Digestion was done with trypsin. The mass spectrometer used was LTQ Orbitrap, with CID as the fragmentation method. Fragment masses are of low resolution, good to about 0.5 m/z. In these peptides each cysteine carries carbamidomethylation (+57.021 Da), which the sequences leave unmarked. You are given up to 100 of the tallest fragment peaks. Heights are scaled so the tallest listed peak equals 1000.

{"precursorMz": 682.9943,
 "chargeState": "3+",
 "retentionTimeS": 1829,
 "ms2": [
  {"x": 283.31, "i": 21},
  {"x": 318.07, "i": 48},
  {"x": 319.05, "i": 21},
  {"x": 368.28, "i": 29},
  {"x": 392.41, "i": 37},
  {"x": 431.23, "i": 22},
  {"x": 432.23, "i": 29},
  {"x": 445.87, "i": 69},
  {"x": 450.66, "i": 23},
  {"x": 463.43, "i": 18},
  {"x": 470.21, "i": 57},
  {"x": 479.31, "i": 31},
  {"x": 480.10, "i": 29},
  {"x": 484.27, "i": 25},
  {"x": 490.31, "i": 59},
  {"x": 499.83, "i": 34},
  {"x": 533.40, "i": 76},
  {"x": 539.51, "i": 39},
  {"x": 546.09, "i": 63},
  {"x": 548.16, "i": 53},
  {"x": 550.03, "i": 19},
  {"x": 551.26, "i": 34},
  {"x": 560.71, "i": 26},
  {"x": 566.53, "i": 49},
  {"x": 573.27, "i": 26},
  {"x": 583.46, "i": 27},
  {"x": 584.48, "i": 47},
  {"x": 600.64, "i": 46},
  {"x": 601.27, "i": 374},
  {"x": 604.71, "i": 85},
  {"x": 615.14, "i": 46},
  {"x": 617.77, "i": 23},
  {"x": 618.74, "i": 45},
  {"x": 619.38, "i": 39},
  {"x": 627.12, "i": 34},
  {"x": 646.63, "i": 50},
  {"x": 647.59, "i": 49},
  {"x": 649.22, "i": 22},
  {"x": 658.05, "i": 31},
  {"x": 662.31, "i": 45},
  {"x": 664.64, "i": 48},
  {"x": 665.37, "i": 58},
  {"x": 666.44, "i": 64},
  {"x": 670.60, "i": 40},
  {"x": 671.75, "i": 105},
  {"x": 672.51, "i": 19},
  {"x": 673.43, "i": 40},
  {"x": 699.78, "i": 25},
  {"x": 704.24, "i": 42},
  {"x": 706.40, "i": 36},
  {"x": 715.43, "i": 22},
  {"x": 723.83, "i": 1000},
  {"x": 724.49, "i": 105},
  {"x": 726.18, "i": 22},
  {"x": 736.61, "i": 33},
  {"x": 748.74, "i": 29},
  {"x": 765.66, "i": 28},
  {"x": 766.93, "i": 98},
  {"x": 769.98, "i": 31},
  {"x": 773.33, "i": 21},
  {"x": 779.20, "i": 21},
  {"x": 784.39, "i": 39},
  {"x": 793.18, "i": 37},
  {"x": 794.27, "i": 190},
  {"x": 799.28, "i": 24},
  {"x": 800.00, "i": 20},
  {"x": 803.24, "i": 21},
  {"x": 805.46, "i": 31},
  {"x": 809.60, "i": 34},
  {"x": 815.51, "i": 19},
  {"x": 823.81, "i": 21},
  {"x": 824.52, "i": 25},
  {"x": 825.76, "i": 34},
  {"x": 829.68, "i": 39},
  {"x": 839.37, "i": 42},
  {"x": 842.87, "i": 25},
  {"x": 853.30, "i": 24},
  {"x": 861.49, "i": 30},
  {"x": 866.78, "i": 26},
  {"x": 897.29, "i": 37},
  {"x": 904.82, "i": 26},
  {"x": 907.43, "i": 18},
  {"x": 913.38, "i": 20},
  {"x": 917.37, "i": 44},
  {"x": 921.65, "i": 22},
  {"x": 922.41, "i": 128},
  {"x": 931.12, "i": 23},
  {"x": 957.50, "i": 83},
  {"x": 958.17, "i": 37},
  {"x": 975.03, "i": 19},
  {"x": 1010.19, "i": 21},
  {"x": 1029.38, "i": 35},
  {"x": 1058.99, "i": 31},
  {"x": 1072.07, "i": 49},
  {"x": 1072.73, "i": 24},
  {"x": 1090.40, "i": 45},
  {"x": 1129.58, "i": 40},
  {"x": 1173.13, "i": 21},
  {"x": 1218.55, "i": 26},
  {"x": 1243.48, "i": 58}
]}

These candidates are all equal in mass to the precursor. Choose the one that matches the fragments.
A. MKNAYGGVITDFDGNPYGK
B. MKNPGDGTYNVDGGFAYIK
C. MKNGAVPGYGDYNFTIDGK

Option: C; peptide: MKNGAVPGYGDYNFTIDGK. Matched fragment ions of the b and y series: 7 for A, 4 for B and 19 for C.

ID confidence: very high
Peak labels:
* 432.23 = y4
* 533.40 = y5
* 794.27 = y7
* 957.50 = y8
* 1129.58 = y10
* 723.83 = y13^2+
* 431.23 = b4
* 601.27 = b6
* 1090.40 = b11
* 922.41 = b17^2+